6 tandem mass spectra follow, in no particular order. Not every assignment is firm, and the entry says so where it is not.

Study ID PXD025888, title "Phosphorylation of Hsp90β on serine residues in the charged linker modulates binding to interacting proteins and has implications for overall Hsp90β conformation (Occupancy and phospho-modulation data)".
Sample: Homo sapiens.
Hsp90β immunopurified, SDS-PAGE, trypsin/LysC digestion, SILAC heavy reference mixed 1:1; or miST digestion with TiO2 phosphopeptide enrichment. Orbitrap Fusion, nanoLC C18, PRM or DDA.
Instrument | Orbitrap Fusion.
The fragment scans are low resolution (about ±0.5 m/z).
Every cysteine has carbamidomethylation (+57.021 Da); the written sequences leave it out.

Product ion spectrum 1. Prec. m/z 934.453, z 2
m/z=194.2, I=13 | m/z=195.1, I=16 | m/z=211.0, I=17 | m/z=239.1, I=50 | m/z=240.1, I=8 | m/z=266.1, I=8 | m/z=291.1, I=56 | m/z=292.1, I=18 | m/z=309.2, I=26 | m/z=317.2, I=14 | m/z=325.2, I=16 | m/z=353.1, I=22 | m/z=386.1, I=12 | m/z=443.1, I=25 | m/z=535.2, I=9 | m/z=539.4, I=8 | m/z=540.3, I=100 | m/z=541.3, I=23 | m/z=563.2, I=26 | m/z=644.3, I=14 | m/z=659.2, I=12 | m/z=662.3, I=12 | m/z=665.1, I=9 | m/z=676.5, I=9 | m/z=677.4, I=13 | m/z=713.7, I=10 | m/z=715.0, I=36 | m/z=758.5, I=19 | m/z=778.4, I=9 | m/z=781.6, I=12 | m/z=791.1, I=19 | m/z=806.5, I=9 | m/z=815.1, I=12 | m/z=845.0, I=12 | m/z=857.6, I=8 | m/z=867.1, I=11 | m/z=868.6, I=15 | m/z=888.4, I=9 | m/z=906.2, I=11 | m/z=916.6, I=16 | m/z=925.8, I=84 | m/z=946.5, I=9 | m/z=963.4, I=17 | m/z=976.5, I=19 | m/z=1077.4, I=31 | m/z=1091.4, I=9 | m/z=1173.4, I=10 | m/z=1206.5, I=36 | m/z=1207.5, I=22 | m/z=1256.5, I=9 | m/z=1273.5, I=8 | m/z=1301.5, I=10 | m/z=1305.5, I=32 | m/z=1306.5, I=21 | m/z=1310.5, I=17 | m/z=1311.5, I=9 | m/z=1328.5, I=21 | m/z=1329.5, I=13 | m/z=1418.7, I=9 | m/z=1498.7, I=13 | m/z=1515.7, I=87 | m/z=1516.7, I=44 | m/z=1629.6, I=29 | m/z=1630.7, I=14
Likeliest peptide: HTNPIVENGQTHPCQK[Label:13C(6)15N(2)]
Confidence: 99%
Ion assignments: 443.1 -> y3; 540.3 -> y4; 778.4 -> y6; 963.4 -> y8; 1077.4 -> y9; 539.4 -> y9++; 1206.5 -> y10; 1305.5 -> y11; 1418.7 -> y12; 1515.7 -> y13; 758.5 -> y13++; 1629.6 -> y14; 239.1 -> b2; 353.1 -> b3; 563.2 -> b5; 662.3 -> b6; 1328.5 -> b12; 266.1 -> y2-NH3; 659.2 -> y5-H2O; 1498.7 -> y13-NH3; 806.5 -> y14-H2O++; 644.3 -> b6-H2O; 1173.4 -> b11-H2O; 1310.5 -> b12-H2O; 211.0 -> a2; 325.2 -> a3; 535.2 -> a5; 888.4 -> b8-NH3 or y7-H2O; 925.8 -> parent-H2O++; 541.3 -> y4 13C; 1207.5 -> y10 13C; 1306.5 -> y11 13C; 1329.5 -> b12 13C; 1516.7 -> y13 13C; 1630.7 -> y14 13C

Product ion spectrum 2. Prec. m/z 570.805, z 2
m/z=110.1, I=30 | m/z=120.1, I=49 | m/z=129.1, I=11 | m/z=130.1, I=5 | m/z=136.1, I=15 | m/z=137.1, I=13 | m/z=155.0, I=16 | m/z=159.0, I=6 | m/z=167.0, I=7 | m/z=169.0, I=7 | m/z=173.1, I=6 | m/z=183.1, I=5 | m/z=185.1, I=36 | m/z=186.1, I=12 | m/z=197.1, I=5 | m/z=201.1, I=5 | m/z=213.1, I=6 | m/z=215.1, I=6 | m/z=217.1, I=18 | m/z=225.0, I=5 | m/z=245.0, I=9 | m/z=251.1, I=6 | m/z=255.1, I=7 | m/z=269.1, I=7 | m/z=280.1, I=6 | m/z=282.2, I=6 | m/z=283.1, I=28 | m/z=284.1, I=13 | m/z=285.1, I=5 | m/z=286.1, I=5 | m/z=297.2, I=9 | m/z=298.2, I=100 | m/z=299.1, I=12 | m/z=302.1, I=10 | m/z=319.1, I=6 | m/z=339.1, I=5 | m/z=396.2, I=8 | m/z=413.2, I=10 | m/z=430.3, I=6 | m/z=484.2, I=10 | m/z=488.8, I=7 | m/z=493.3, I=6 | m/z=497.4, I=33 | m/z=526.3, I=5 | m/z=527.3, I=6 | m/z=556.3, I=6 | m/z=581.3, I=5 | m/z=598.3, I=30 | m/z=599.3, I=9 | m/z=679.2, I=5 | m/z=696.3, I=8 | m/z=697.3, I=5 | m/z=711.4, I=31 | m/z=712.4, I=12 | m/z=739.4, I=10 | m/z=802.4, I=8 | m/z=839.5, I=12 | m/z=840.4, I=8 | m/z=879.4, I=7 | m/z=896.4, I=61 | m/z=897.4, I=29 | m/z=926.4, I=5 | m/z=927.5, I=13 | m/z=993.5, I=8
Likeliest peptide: FPGQLNADLR[Label:13C(6)15N(4)]
Confidence: 99%
Ion assignments: 185.1 -> y1; 298.2 -> y2; 413.2 -> y3; 484.2 -> y4; 598.3 -> y5; 711.4 -> y6; 839.5 -> y7; 896.4 -> y8; 993.5 -> y9; 497.4 -> y9++; 245.0 -> b2; 302.1 -> b3; 430.3 -> b4; 167.0 -> y1-H2O; 280.1 -> y2-H2O; 396.2 -> y3-NH3; 581.3 -> y5-NH3; 879.4 -> y8-NH3; 526.3 -> b5-NH3; 217.1 -> a2; 599.3 -> y5 13C; 712.4 -> y6 13C; 840.4 -> y7 13C; 897.4 -> y8 13C

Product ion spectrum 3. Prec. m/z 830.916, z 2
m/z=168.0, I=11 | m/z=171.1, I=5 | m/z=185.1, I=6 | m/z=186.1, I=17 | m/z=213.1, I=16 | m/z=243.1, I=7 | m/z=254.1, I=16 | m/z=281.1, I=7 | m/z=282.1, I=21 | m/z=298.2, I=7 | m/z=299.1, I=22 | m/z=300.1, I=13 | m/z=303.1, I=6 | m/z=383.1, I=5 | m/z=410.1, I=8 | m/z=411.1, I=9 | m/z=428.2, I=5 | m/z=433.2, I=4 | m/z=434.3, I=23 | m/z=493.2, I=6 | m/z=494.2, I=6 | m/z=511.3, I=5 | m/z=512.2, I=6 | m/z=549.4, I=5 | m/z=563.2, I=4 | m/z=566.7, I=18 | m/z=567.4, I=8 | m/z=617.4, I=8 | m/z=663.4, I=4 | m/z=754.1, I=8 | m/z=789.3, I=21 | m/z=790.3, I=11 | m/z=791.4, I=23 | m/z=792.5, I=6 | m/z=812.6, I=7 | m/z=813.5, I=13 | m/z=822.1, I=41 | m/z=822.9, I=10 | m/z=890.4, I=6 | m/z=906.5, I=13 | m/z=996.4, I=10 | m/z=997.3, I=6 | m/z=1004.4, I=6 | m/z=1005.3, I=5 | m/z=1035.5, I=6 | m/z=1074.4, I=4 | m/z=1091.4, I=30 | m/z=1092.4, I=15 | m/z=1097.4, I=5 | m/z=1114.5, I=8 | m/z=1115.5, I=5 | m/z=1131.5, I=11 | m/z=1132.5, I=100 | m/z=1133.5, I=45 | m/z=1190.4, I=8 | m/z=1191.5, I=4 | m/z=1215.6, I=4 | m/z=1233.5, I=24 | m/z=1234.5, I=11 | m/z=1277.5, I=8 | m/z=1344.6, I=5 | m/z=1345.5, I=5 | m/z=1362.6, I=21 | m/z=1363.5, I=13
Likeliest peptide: QGIETPEDQNDLR[Label:13C(6)15N(4)]K[Label:13C(6)15N(2)]
Confidence: 99%
Ion assignments: 434.3 -> y3; 549.4 -> y4; 663.4 -> y5; 791.4 -> y6; 906.5 -> y7; 1035.5 -> y8; 1132.5 -> y9; 566.7 -> y9++; 1233.5 -> y10; 617.4 -> y10++; 1362.6 -> y11; 186.1 -> b2; 299.1 -> b3; 428.2 -> b4; 303.1 -> y2-H2O; 1114.5 -> y9-H2O; 1215.6 -> y10-H2O; 1344.6 -> y11-H2O; 168.0 -> b2-H2O; 281.1 -> b3-H2O; 282.1 -> b3-NH3; 410.1 -> b4-H2O; 411.1 -> b4-NH3; 511.3 -> b5-H2O; 512.2 -> b5-NH3; 822.1 -> parent-H2O++; 792.5 -> y6 13C; 1133.5 -> y9 13C; 1234.5 -> y10 13C; 1363.5 -> y11 13C

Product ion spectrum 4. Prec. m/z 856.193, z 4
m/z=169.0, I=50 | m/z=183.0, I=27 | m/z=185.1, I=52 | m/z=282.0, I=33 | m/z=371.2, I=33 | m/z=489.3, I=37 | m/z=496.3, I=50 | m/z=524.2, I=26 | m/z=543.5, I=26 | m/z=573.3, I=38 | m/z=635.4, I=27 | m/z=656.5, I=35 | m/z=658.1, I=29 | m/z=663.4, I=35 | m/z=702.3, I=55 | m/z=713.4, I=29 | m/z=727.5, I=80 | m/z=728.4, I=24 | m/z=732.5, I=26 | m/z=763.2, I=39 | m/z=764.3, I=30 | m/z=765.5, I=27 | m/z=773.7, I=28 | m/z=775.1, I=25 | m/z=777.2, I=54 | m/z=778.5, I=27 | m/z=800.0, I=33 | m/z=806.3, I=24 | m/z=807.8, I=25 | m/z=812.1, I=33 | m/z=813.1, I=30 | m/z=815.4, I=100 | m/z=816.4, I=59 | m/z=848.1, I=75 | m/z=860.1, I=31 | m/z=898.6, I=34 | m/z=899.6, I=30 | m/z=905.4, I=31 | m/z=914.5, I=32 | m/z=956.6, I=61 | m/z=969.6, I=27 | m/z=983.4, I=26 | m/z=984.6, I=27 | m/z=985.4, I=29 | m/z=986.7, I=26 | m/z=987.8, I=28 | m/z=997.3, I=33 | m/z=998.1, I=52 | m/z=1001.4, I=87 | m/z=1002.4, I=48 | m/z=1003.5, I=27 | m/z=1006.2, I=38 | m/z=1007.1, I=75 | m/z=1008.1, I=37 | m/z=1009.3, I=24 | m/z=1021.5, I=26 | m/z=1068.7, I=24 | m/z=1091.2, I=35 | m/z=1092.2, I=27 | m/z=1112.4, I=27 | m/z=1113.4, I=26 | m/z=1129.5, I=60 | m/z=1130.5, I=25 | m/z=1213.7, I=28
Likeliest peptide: unidentified

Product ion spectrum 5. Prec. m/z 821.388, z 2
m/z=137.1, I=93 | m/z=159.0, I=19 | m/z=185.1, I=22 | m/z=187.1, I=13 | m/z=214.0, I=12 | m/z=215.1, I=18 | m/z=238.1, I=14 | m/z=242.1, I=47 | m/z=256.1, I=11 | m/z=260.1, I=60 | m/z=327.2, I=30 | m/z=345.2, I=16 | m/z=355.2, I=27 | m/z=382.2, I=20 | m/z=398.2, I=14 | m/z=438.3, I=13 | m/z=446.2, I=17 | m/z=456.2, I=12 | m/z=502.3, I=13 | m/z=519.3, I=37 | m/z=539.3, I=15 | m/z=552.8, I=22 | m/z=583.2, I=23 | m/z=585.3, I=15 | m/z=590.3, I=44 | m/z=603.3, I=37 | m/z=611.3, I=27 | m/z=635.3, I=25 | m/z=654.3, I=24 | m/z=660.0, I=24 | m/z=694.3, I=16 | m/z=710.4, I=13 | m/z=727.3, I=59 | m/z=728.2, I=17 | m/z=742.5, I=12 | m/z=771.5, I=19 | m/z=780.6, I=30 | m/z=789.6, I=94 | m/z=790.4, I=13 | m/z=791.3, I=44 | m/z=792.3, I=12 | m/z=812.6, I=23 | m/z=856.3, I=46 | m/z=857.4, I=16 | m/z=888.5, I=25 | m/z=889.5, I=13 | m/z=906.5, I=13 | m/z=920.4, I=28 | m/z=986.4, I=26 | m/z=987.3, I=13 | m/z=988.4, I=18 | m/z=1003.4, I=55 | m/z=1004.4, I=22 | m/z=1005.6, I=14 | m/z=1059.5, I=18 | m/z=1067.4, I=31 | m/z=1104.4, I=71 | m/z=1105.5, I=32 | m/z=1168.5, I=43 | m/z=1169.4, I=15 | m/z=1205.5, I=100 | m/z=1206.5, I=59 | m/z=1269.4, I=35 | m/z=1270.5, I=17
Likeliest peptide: TGTITTFEHAHNM[Oxidation]R[Label:13C(6)15N(4)]
Confidence: 99%
Ion assignments: 185.1 -> y1; 583.2 -> y4; 654.3 -> y5; 791.3 -> y6; 920.4 -> y7; 1067.4 -> y8; 1168.5 -> y9; 1269.4 -> y10; 635.3 -> y10++; 742.5 -> y12++; 159.0 -> b2; 260.1 -> b3; 988.4 -> b9; 1059.5 -> b10; 242.1 -> b3-H2O; 355.2 -> b4-H2O; 456.2 -> b5-H2O; 345.2 -> a4; 694.3 -> a7; 446.2 -> y3 or a5; 792.3 -> y6 13C; 1169.4 -> y9 13C; 1270.5 -> y10 13C

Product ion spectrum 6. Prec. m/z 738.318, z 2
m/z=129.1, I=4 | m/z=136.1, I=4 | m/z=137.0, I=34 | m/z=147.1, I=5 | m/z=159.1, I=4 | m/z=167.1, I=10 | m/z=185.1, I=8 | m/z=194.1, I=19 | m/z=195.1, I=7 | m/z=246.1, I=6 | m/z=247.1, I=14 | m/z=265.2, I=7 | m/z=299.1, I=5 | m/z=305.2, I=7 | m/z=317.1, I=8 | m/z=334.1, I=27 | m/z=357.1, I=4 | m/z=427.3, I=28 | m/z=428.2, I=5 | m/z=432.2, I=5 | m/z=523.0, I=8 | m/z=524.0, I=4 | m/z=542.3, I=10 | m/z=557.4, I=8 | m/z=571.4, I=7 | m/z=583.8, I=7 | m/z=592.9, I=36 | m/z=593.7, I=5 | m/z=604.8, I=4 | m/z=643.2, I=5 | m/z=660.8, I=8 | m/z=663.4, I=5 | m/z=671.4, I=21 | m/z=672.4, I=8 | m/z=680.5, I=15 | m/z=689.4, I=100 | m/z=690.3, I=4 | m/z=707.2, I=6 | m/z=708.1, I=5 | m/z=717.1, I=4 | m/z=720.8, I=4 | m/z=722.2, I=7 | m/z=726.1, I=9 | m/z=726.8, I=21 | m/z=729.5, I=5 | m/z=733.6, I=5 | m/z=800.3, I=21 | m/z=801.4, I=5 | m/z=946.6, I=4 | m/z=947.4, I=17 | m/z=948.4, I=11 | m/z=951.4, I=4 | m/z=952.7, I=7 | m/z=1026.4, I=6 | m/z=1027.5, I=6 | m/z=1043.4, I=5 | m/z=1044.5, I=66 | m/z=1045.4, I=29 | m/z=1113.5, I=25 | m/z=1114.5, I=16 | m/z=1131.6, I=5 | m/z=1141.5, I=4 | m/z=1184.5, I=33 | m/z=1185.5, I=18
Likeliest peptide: GK[Label:13C(6)15N(2)]AS[Phospho]PFEEDQNR[Label:13C(6)15N(4)]
Confidence: 99%
Ion assignments: 185.1 -> y1; 299.1 -> y2; 427.3 -> y3; 542.3 -> y4; 671.4 -> y5; 800.3 -> y6; 947.4 -> y7; 1044.5 -> y8; 194.1 -> b2; 265.2 -> b3; 432.2 -> b4; 167.1 -> y1-H2O; 1026.4 -> y8-H2O; 1113.5 -> y9-H3PO4; 557.4 -> y9-H3PO4++; 1184.5 -> y10-H3PO4; 592.9 -> y10-H3PO4++; 660.8 -> y11-H3PO4++; 247.1 -> b3-H2O; 334.1 -> b4-H3PO4; 951.4 -> b9-H3PO4; 689.4 -> parent-H3PO4++; 729.5 -> parent-H2O++; 428.2 -> y3 13C; 672.4 -> y5 13C; 801.4 -> y6 13C; 948.4 -> y7 13C; 1045.4 -> y8 13C; 1114.5 -> y9-H3PO4 13C; 1185.5 -> y10-H3PO4 13C